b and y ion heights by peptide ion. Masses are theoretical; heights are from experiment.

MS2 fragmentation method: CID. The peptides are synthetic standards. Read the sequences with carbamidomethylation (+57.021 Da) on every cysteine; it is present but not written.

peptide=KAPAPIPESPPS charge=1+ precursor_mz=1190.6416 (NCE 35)
368.229 <1> [b(4)]
387.187 <5> [y(4)]
465.282 <1> [b(5)]
516.230 <1> [y(5)]
578.366 <41> [b(6)]
613.283 <61> [y(6)]
675.419 <2> [b(7)]
726.367 <1> [y(7)]
804.461 <35> [b(8)]
823.420 <42> [y(8)]
891.493 <100> [b(9)]
894.457 <5> [y(9)]
988.546 <9> [b(10)]
991.509 <90> [y(10)]
1062.547 <40> [y(11)]
1085.599 <12> [b(11)]

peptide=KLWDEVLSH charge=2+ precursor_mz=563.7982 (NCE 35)
156.077 <1> [y(1)]
228.134 <1> [y(4)^2]
242.186 <10> [b(2)]
243.109 <28> [y(2)]
272.150 <1> [b(4)^2]
350.169 <1> [y(6)^2]
356.193 <16> [y(3)]
386.205 <1> [b(6)^2]
428.266 <8> [b(3)]
442.747 <1> [b(7)^2]
443.209 <1> [y(7)^2]
455.261 <14> [y(4)]
486.263 <1> [b(8)^2]
499.751 <2> [y(8)^2]
543.293 <40> [b(4)]
584.304 <37> [y(5)]
672.335 <6> [b(5)]
699.331 <30> [y(6)]
771.404 <14> [b(6)]
884.488 <38> [b(7)]
885.410 <100> [y(7)]
971.520 <45> [b(8)]
998.494 <54> [y(8)]

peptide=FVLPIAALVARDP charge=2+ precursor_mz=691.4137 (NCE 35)
231.098 <12> [y(2)]
247.144 <18> [b(2)]
335.698 <1> [y(6)^2]
360.228 <24> [b(3)]
371.216 <1> [y(7)^2]
387.199 <20> [y(3)]
406.735 <1> [y(8)^2]
457.281 <17> [b(4)]
458.236 <33> [y(4)]
463.277 <2> [y(9)^2]
511.803 <61> [y(10)^2]
557.304 <27> [y(5)]
570.365 <5> [b(5)]
576.369 <9> [b(11)^2]
633.882 <36> [b(12)^2]
641.402 <13> [b(6)]
670.388 <16> [y(6)]
712.439 <12> [b(7)]
741.425 <19> [y(7)]
812.462 <16> [y(8)]
825.523 <17> [b(8)]
924.592 <37> [b(9)]
925.547 <81> [y(9)]
995.629 <18> [b(10)]
1022.599 <100> [y(10)]
1135.683 <16> [y(11)]
1151.730 <48> [b(11)]
1234.752 <1> [y(12)]
1266.757 <31> [b(12)]

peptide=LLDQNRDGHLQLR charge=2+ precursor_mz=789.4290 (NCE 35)
227.175 <1> [b(2)]
288.203 <2> [y(2)]
342.202 <1> [b(3)]
362.217 <1> [y(6)^2]
416.262 <4> [y(3)]
419.730 <1> [y(7)^2]
428.220 <1> [b(7)^2]
470.261 <1> [b(4)]
497.781 <2> [y(8)^2]
525.260 <4> [b(9)^2]
529.346 <6> [y(4)]
554.802 <3> [y(9)^2]
581.802 <4> [b(10)^2]
584.304 <1> [b(5)]
618.831 <100> [y(10)^2]
645.831 <15> [b(11)^2]
666.405 <5> [y(5)]
676.345 <10> [y(11)^2]
702.373 <7> [b(12)^2]
723.426 <80> [y(6)]
732.887 <2> [y(12)^2]
740.405 <6> [b(6)]
838.453 <14> [y(7)]
855.432 <66> [b(7)]
912.453 <3> [b(8)]
994.554 <1> [y(8)]
1049.512 <5> [b(9)]
1108.597 <1> [y(9)]
1162.596 <6> [b(10)]
1290.655 <3> [b(11)]
1351.682 <1> [y(11)]
1403.739 <9> [b(12)]